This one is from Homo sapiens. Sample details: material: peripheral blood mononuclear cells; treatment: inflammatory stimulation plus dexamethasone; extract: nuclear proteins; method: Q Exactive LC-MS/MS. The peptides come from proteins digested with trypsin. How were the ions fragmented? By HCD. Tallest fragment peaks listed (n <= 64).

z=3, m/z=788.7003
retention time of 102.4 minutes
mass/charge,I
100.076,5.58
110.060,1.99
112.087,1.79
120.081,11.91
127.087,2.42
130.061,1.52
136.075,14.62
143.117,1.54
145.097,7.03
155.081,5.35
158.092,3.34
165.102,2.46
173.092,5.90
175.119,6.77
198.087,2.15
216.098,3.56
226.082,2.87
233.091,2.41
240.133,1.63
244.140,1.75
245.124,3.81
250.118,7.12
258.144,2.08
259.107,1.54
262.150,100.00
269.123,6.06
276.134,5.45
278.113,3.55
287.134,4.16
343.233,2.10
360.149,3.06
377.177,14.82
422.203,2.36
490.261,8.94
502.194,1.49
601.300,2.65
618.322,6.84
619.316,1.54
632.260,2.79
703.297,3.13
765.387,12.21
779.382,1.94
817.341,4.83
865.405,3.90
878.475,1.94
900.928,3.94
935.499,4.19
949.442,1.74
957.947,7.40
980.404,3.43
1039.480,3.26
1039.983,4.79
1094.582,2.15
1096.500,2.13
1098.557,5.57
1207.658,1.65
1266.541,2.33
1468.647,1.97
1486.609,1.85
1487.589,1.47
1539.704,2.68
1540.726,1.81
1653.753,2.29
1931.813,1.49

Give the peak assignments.
- 175.119: y1
- 262.150: y2
- 377.177: y3
- 490.261: y4
- 618.322: y5
- 765.387: y6
- 878.475: y7
- 935.499: y8
- 1098.557: y9
- 779.382: y13++
- 865.405: y15++
- 900.928: y16++
- 957.947: y17++
- 1039.480: y18++
- 1096.500: y19++
- 173.092: b2
- 287.134: b3
- 1266.541: b12
- 1486.609: b14
- 158.092: y1-NH3
- 244.140: y2-H2O
- 245.124: y2-NH3
- 360.149: y3-NH3
- 601.300: y5-NH3
- 1540.726: y13-NH3
- 949.442: y17-NH3++
- 155.081: b2-H2O
- 269.123: b3-H2O
- 145.097: a2
- 198.087: int(TN-H2O)
- 216.098: int(TN)
- 250.118: int(NY-CO)
- 276.134: int(FQ)
- 278.113: int(NY)
- 112.087: imm R-NH3
- 120.081: imm F
- 136.075: imm Y
- 1039.983: y18++ isotope

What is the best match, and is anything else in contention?
ATNYNAGDRSTDYGIFQIN(deam)SR 99%

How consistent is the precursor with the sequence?
m/z calculated: 788.6999. Resulting error: +0.5 ppm.